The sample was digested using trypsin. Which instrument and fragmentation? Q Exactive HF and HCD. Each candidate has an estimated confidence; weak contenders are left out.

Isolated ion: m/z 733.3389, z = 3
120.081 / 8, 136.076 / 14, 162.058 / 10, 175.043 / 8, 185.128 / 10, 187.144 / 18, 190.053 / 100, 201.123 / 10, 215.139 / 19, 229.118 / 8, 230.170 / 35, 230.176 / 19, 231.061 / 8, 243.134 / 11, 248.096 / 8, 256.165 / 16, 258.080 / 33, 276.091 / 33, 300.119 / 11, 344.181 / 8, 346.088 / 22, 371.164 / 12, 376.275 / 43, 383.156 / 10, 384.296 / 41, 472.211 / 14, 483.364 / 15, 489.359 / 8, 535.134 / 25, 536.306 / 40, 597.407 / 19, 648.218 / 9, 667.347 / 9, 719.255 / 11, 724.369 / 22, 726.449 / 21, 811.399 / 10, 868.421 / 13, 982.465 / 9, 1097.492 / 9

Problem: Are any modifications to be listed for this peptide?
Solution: Yes, it has acetylation on the N-terminus, oxidation on M1, carbamidomethylation on C17 and a TMT 6/10/11-plex tag on K18.

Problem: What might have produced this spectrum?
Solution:
1. (+42.01)-M(+15.99)DDDIAALVVDNGSGMC(+57.02)K(+229.16) (high, 99%)

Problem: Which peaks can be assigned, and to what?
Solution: 162.058 (a1), 185.128 (internal IA), 190.053 (b1), 201.123 (internal DI-CO), 229.118 (internal DI), 230.170 (cleaved tag), 231.061 (internal DD), 256.165 (internal IAA), 346.088 (internal DDD), 376.275 (y1), 535.134 (b4), 536.306 (y2), 648.218 (b5), 667.347 (y3), 719.255 (b6), 724.369 (y4), 811.399 (y5), 868.421 (y6), 982.465 (y7), 1097.492 (y8)

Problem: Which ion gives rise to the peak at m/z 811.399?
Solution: The annotation at m/z 811.399 is y5, which stands for the last 5 residues (SGMCK), charge 1+.

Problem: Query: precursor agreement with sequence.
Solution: That is an error of +2.0 ppm, since the calculated m/z is 733.3374.

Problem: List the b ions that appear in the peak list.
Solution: b1, b4, b5 and b6.